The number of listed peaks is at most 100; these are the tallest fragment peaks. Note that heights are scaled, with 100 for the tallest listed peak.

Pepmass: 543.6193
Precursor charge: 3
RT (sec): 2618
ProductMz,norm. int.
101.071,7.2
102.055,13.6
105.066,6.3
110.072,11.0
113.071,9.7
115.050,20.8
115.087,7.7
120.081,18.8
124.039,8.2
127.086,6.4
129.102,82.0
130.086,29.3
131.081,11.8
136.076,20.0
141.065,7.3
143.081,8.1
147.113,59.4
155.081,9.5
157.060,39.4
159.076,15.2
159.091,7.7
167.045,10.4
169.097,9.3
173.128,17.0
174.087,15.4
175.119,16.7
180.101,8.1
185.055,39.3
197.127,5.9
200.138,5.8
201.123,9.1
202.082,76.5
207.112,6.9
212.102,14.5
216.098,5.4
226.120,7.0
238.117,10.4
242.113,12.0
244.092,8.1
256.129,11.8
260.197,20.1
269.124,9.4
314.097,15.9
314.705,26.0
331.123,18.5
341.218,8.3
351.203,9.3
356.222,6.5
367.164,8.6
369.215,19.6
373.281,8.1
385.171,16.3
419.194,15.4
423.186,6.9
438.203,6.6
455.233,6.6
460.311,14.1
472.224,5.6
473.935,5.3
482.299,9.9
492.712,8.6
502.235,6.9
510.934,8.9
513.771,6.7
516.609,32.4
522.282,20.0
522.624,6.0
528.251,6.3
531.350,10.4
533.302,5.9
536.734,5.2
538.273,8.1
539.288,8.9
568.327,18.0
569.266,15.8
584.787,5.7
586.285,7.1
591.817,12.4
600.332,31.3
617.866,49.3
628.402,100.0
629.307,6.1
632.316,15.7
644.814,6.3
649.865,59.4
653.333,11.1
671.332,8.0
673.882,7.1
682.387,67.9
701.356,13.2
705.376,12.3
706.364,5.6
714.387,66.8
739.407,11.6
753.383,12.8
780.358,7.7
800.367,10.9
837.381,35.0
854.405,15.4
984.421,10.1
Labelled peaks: E immonium at 102.055 | y(1)-H2O at 129.102 | y(1)-NH3 at 130.086 | int. AS-CO at 131.081 | int. AS-H2O at 141.065 | y(1) at 147.113 | int. AS at 159.076 | int. PA at 169.097 | int. SL-CO at 173.128 | a(2) at 174.087 | b(2)-NH3 at 185.055 | int. SL at 201.123 | b(2) at 202.082 | int. PN at 212.102 | int. NE-CO at 216.098 | int. PAS-H2O at 238.117 | int. NE at 244.092 | int. PAS at 256.129 | y(2) at 260.197 | int. PNG at 269.124 | b(3)-NH3 at 314.097 | y(6)++ at 314.705 | b(3) at 331.123 | int. PASL at 369.215 | y(3) at 373.281 | b(8)-NH3++ at 419.194 | y(4) at 460.311 | int. PASLI at 482.299 | b(9)-NH3++ at 492.712 | y(10)-NH3++ at 513.771 | y(10)++ at 522.282 | y(5) at 531.350 | b(5)-NH3 at 569.266 | y(11)-NH3++ at 591.817 | y(11)++ at 600.332 | y(12)-CH4SO++ at 617.866 | y(6) at 628.402 | y(12)++ at 649.865 | y(13)-CH4SO++ at 682.387 | y(13)-H2O++ at 705.376 | y(13)++ at 714.387 | b(7)-NH3 at 780.358 | b(8)-NH3 at 837.381 | b(8) at 854.405 | b(9)-NH3 at 984.421
Assignment: SNEVRPNGM[+15.9949]PASLIK
Probability correct: 99%
Lower-ranked matches: n/a
Modifications: oxidation on M9 | Formula: C68H117N21O23S | Theoretical neutral mass: 1627.8352 Da | Explained intensity: 67%

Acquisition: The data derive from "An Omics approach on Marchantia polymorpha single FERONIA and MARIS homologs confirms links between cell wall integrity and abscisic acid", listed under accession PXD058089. The sample was sourced from Marchantia polymorpha. Sample details: run type: fraction series; material: thallus with rhizoids; pooled conditions: Tak-1, Tak-2, Mpfer-1, Mpmri-1; extract: strong cation exchange fractionation; fraction: SCX fraction 8. The proteins were cleaved with trypsin. Data were collected with HCD fragmentation on Q Exactive Plus.